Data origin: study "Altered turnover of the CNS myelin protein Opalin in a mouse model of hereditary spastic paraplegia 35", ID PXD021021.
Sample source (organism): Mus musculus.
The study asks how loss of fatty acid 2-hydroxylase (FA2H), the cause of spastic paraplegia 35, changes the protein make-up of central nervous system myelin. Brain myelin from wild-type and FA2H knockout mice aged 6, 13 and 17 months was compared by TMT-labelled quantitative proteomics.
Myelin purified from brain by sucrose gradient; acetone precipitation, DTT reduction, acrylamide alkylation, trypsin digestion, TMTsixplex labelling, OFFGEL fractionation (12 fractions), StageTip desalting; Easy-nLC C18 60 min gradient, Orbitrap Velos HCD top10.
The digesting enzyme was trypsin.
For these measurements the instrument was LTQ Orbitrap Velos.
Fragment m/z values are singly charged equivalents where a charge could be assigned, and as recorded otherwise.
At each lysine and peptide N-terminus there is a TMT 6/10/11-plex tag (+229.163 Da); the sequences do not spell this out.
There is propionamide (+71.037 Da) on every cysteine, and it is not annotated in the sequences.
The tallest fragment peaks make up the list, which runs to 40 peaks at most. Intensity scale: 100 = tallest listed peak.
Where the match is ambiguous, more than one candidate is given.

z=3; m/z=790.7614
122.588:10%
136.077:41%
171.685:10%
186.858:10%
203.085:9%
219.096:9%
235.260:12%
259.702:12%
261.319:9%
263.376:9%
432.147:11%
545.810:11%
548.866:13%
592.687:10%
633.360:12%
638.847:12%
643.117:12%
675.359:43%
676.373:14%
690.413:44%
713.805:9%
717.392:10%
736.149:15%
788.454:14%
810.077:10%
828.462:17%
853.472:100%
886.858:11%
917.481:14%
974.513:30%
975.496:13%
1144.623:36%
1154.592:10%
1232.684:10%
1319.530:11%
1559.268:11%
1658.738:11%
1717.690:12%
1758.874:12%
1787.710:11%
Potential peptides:
- SPYLYPLYGLGELPQGFAR [0.90]
Modifications: only the fixed ones; Chemical formula: C111[13C]4H169N24[15N]O29; Calculated monoisotopic mass: 2369.2623 Da; Precursor error: +0.0 ppm; Cleavages seen: 7 of 18; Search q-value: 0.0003; Neutral mass: 2369.262 Da; Order taken from the database: S1-L4, P6-Y8, G9-L10, P14-R19
Matched peaks: 136.077 [Imm-Y], 675.359 [y6], 690.413 [b4], 788.454 [y7], 853.472 [b5], 917.481 [y8], 974.513 [y9], 1144.623 [y11]